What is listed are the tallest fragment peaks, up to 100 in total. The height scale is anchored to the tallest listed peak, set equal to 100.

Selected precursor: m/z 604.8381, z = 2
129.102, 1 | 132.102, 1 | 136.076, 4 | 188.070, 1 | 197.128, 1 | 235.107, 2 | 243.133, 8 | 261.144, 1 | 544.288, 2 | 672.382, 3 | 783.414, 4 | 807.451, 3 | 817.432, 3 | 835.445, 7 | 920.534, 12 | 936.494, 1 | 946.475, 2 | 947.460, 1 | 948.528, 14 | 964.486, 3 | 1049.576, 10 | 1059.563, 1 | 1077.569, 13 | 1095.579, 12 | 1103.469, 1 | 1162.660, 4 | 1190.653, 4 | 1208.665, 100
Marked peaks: y1 = 132.102 | immonium Y = 136.076 | a2 = 197.128 | y2-18 = 243.133 | y2 = 261.144 | b4 = 544.288 | b5 = 672.382 | a6 = 807.451 | b6-18 = 817.432 | b6 = 835.445 | a7 = 920.534 | b7 = 948.528 | a8 = 1049.576 | b8-18 = 1059.563 | b8 = 1077.569 | p = 1208.665
Best hit: [Gln->pyro-Glu]-QLYRKYLEL (confident)
Formula: C58H89N13O15 | Intensity explained: 83% | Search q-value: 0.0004 | From protein: PAN2-PAN3 deadenylation complex catalytic subunit PAN2 (PAN2, Q504Q3) | Position in protein: 1145-1153

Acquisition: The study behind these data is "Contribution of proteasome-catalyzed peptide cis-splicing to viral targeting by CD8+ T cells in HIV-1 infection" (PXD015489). The analysed material came from Homo sapiens. The sample: strain: C8166; material: T cell line cells; treatment: uninfected; extract: HLA class I-bound peptides (W6/32 immunoprecipitation). Protease digestion: not performed. These spectra were measured on Orbitrap Fusion Lumos.